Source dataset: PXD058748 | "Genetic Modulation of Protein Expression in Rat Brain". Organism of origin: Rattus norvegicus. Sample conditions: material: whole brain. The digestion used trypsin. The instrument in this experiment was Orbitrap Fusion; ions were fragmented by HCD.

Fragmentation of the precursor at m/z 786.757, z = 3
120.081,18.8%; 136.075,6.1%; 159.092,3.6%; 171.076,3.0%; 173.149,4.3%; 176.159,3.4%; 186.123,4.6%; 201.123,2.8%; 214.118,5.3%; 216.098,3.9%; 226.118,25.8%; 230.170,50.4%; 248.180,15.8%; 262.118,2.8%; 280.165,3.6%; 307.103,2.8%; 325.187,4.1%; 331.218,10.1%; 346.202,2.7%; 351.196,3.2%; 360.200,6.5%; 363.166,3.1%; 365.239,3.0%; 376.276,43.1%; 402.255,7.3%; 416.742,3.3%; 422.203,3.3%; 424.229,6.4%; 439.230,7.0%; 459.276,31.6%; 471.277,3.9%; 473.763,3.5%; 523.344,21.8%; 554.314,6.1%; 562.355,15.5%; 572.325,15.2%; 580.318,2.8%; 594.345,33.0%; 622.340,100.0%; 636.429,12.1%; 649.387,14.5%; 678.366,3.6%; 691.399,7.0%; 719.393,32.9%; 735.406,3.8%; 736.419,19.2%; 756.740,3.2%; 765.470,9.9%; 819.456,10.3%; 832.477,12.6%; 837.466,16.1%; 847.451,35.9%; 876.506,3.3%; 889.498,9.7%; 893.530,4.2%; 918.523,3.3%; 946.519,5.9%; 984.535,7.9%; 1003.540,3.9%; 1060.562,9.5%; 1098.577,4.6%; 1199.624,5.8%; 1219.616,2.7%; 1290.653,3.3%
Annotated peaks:
376.276 y1
562.355 y2
649.387 y3
736.419 y4
837.466 y5
984.535 y6
1098.577 y7
1199.624 y8
331.218 b1
402.255 b2
459.276 b3
622.340 b4
719.393 b5
847.451 b6
946.519 b7
1060.562 b8
360.200 y4-NH3++
819.456 y5-H2O
594.345 a4
691.399 a5
918.523 a7
186.123 int VN-CO
201.123 int VT
214.118 int VN
216.098 int TN
226.118 int PQ
262.118 int NF
325.187 int PQV
363.166 int TNF
439.230 int PQVN
120.081 imm F
136.075 imm Y
159.092 imm W
230.170 whole tag
Leading candidate: [+229.1629]-TAGYPQVNVTNFTSSWK[+229.1629]
Probability correct: 0.99
Modified residues: a TMT 6/10/11-plex tag on the N-terminus and a TMT 6/10/11-plex tag on K17; Residues whose order the peaks leave open: none